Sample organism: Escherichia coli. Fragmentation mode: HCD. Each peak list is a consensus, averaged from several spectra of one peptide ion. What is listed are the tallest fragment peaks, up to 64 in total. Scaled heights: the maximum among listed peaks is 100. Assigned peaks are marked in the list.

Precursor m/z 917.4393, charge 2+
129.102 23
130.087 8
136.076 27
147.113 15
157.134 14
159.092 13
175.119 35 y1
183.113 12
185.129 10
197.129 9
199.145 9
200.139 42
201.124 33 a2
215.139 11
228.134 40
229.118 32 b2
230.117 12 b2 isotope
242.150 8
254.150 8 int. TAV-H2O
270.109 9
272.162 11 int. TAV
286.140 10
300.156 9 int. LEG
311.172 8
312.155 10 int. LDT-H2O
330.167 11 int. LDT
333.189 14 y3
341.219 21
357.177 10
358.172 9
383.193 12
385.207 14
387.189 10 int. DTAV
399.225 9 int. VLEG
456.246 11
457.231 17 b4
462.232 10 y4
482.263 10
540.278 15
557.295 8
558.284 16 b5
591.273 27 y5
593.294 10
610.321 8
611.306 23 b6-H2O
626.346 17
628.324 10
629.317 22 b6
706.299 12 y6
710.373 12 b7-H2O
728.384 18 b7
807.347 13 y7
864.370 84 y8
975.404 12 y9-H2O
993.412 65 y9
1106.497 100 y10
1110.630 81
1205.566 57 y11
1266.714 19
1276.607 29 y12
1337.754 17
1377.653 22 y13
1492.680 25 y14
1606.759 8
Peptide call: N(deam)LLDTAVLEGTDEESAR
Estimated probability: 99%
Formula: C75H124N20O33; Theoretical neutral mass: 1832.8640 Da; Backbone bonds with an ion: 14 of 16; Protein match: Magnesium-transporting ATPase, P-type 1 (mgtA, P0ABB8)